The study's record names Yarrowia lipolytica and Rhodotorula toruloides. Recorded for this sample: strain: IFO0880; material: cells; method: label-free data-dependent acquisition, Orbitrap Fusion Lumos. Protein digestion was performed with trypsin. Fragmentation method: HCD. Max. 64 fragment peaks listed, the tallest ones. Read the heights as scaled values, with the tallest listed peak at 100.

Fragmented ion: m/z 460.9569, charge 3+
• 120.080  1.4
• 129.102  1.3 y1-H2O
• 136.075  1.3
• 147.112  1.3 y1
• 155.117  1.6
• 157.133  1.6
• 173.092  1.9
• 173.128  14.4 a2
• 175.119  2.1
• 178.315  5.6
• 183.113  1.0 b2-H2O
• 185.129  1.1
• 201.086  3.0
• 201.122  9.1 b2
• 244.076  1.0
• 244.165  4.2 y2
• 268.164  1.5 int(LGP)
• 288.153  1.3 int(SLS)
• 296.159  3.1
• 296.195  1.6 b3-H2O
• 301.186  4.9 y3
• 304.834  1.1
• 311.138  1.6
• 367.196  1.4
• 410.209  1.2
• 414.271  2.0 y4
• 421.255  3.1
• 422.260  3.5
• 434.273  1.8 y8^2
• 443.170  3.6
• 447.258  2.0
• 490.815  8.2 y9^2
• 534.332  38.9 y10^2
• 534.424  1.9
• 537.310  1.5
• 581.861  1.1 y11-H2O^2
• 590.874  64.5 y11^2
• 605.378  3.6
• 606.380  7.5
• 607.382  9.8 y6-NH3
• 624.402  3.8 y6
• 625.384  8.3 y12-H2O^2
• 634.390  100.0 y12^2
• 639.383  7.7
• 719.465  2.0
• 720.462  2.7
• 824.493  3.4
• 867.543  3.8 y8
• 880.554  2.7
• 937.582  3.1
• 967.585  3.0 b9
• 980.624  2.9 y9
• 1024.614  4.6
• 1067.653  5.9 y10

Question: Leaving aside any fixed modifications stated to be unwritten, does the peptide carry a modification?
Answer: No, none to report.

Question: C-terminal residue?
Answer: That is lysine (K).

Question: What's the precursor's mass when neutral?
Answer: First m/z − 1.00728, then × 3: 1379.849 Da.

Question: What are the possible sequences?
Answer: LSLSLSRPLLGPK
Probability correct: 0.99

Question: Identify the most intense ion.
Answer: m/z 634.390 represents y12^2, namely the last 12 residues (SLSLSRPLLGPK), charge 2+.

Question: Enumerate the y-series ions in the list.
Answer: y1, y2, y3, y4, y6, y8, y9, y10, y11 and y12.

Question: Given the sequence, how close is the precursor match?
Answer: Calculated m/z: 460.9573; error: -0.8 ppm.